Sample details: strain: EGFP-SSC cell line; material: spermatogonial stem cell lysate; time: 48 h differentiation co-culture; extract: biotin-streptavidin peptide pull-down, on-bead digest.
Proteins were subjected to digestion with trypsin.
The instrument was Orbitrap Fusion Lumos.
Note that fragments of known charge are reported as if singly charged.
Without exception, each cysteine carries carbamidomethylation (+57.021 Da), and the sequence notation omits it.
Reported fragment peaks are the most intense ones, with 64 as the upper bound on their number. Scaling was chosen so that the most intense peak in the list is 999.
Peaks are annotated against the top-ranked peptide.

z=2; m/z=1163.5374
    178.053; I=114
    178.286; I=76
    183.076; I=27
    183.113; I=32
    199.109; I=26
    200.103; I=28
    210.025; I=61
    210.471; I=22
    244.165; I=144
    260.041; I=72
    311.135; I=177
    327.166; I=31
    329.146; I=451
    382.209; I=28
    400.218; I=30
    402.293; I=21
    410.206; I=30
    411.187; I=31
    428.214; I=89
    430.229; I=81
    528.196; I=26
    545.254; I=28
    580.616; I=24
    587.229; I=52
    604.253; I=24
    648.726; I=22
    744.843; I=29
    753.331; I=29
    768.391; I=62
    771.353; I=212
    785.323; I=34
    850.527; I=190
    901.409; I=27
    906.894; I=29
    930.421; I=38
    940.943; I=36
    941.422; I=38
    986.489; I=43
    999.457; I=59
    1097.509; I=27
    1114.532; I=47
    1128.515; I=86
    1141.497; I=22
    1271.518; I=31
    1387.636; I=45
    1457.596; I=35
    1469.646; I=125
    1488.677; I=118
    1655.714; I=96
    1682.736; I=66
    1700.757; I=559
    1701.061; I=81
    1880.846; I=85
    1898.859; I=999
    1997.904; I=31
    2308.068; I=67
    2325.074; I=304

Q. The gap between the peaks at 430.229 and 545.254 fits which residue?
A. The residue mass of asparagine (N) with deamidation is 115.027, which matches the gap of 115.025.

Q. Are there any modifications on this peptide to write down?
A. Yes, it carries deamidation on N18.

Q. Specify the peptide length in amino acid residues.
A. 22 residues in total.

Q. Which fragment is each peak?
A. y2+ +PK (244.165); y4+ +GE (430.229); y5+ +N(+0.98) (545.254); y7+ +PE (771.353); y9+ +SK (986.489); y10+ +Q (1114.532); y13+ +GTD (1387.636); y14+ +T (1488.677); y14++ (744.843); y16+ +PD (1700.757); y17++ +T (901.409); y18+ +P (1898.859); y19+ +V (1997.904); y19++ (999.457); b3+ +EAQ (329.146); b4+ +V (428.214); b11+ (1097.509); y7-H2O+ (753.331); y16-H2O+ (1682.736); y18-H2O+ (1880.846); y18-NH3++ (941.422); b2-H2O+ (183.076); b3-H2O+ (311.135); b4-H2O+ (410.206); b4-NH3+ (411.187); a4+ (400.218); int PT (199.109); int AQ (200.103); int PEN(+0.98)GE (528.196); int PDTGTD (587.229)

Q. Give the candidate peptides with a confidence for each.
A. EAQVPTPDTGTDQSKPEN(+0.98)GEPK [almost certain, 99%]

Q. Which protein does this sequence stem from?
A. Scm polycomb group protein like 2 (Scml2, B1AVB3), residues 850 to 871.

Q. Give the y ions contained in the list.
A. y2, y4, y5, y7, y9, y10, y13, y14, y16, y17, y18 and y19.